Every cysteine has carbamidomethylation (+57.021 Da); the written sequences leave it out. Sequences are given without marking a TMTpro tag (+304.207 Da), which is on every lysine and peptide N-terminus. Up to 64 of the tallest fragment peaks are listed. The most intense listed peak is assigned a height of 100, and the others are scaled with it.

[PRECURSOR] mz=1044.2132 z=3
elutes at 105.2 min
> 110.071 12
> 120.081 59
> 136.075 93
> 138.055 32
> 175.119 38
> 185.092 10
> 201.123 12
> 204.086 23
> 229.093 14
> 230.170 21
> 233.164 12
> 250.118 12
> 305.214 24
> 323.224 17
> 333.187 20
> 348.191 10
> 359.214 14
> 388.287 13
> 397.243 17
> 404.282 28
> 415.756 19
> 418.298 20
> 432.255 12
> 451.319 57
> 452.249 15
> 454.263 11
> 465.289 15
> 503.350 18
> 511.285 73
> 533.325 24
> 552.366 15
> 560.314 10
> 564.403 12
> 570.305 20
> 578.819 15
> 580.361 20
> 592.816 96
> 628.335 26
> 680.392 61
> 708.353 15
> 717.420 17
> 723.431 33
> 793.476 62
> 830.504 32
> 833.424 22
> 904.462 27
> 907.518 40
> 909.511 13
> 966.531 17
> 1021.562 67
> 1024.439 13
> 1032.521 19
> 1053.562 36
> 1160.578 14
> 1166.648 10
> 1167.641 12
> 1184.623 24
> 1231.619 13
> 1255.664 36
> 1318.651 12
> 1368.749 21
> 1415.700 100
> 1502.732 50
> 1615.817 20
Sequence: IDFLNNYALFLSPSAQQASWQVSAR
Probability correct: 0.99
Competing matches: none close
PTMs: only the fixed ones; Chemical formula: C137[13C]7H217N35[15N]2O41; Precursor error: -1.0 ppm; Matched intensity: 54%; Bonds covered: 22 of 24; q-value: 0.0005; Protein: Apolipoprotein B-100 (APOB, P04114); Protein positions: 3068-3092; Neutral mass: 3129.618 Da
Fragment ions:
ion	m/z
imm. F	120.081
imm. Y	136.075
y1	175.119
int(SP)	185.092
int(LS)	201.123
int(NN)	229.093
tag ion	305.214
y3	333.187
int(YAL)	348.191
b1	418.298
y4	432.255
b2	533.325
y5	560.314
b3	680.392
y13(2+)	708.353
b4	793.476
y7	833.424
y8	904.462
b5	907.518
b6	1021.562
y9	1032.521
y10	1160.578
b7	1184.623
y11	1231.619
b8	1255.664
y12	1318.651
b9	1368.749
y13	1415.700
y14	1502.732
y15	1615.817

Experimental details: Species: Homo sapiens. For digestion, trypsin was used. Instrument: Orbitrap Exploris 480 (fragmentation by HCD).